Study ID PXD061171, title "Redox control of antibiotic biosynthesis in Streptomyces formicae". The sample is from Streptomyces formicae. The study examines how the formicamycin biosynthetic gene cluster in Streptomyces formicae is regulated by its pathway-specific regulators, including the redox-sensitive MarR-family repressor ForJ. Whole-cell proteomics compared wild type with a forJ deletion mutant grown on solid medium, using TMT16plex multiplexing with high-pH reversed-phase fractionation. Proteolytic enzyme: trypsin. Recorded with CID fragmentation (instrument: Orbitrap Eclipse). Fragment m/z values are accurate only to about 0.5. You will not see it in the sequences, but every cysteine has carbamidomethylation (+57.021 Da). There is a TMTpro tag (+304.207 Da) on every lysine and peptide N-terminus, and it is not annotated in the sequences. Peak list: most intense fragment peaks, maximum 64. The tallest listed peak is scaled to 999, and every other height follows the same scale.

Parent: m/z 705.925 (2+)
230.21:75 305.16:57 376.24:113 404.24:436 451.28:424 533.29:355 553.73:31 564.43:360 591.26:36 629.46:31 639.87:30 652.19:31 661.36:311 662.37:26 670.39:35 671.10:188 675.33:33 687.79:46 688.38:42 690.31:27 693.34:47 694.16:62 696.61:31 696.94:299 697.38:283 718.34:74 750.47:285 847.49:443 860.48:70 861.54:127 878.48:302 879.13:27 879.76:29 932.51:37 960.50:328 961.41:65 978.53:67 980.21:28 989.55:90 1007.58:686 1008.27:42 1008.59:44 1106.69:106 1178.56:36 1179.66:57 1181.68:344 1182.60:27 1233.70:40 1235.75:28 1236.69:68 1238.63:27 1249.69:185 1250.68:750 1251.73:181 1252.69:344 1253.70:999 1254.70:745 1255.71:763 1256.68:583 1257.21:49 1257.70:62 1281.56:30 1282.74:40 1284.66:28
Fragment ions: y1 +K = 451.28; y2 +L = 564.43; y3 +E = 693.34; y4 +G = 750.47; y5 +Q = 878.48; y6 +E = 1007.58; b1 +V = 404.24; b2 +E = 533.29; b3 +Q = 661.36; b4 +G = 718.34; b5 +E = 847.49; b6 +L = 960.50; y3-H2O = 675.33; y5-H2O = 860.48; y5-NH3 = 861.54; y6-H2O = 989.55; a1 = 376.24; a6 = 932.51; precursor-H2O^2+ = 696.94; b3 iso1 = 662.37; b6 iso1 = 961.41
Best match: VEQGELK - 0.99
Modifications: only the fixed ones | Formula: C50[13C]14H109N11[15N]4O19 | Calculated monoisotopic mass: 1409.8375 Da | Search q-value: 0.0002 | Protein: Large ribosomal subunit assembly factor BipA (bipA, A0A291QF95) | Position in protein: 242-248 | Order taken from the database: none